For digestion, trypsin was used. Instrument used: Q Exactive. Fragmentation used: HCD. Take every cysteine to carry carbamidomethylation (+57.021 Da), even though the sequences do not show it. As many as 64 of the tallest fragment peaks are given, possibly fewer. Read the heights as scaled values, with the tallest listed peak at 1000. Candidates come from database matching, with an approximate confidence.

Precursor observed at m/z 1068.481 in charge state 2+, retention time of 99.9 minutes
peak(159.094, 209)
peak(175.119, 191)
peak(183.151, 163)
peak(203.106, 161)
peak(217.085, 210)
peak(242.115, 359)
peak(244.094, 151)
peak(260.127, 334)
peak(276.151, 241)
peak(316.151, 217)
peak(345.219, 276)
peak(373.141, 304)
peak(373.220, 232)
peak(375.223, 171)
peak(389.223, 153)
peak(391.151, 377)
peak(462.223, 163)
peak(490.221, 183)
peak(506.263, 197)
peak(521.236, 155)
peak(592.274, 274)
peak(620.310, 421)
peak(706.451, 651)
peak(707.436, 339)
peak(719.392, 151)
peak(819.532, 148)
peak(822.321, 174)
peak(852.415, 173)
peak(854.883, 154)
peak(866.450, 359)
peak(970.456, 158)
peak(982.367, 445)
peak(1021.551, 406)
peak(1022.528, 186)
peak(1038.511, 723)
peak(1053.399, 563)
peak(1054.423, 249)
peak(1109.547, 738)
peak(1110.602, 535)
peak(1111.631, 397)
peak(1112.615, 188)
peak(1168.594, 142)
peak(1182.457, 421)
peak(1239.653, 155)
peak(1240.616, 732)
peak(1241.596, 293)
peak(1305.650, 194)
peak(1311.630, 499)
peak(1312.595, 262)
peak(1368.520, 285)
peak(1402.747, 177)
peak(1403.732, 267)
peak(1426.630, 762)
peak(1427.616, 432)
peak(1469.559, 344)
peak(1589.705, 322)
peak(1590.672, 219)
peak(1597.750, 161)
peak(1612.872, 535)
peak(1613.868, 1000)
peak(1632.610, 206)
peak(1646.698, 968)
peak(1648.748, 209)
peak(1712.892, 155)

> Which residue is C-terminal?
Lysine, i.e. K.

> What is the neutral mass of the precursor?
In daltons, 2134.947, from (m/z − 1.00728) × 2.

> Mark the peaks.
- y15, 1646.698
- y13, 1426.630
- y10, 1109.547
- y9, 1038.511
- y12, 1311.630
- y5, 620.310
- b4, 391.151
- y7, 866.450
- y14, 1589.705
- b4-H2O, 373.141
- y2, 276.151
- internal SEV, 316.151
- y4, 506.263
- b5, 490.221
- y3, 375.223
- a5, 462.223
- b3-H2O, 244.094

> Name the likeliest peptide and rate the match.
{"SSSEVGYDAMAGDFVNMVEK": 0.99}

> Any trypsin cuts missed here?
None.